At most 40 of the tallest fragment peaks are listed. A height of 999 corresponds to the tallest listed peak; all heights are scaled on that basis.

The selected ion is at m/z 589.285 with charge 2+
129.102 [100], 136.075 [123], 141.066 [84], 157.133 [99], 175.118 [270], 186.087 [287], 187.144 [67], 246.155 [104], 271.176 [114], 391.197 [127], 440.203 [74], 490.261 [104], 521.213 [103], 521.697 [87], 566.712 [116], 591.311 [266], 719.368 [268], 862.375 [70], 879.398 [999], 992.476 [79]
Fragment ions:
- 175.118: y1+ +R
- 391.197: y3+ +SE
- 490.261: y4+ +V
- 591.311: y5+ +T
- 719.368: y6+ +Q
- 879.398: y7+ +C[+57.0215]
- 440.203: y7++
- 992.476: y8+ +I
- 186.087: b3+ +GGA
- 862.375: y7-NH3+
Best match: GGAIC[+57.0215]QTVSER
Estimated confidence: firm
Modified residues: carbamidomethylation on C5 | Cleavages seen: 7 of 10 | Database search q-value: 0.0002 | Order not fixed by the main ion series: G1-A3, S9-E10

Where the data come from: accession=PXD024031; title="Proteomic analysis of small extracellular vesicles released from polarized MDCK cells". Species sampled: Canis lupus familiaris. Conditions of this sample: strain: MDCK; material: small extracellular vesicles (100,000 g pellet) from conditioned medium; medium: culture medium without fetal bovine serum. Enzyme used for proteolysis: trypsin. The measurements were made on Q Exactive.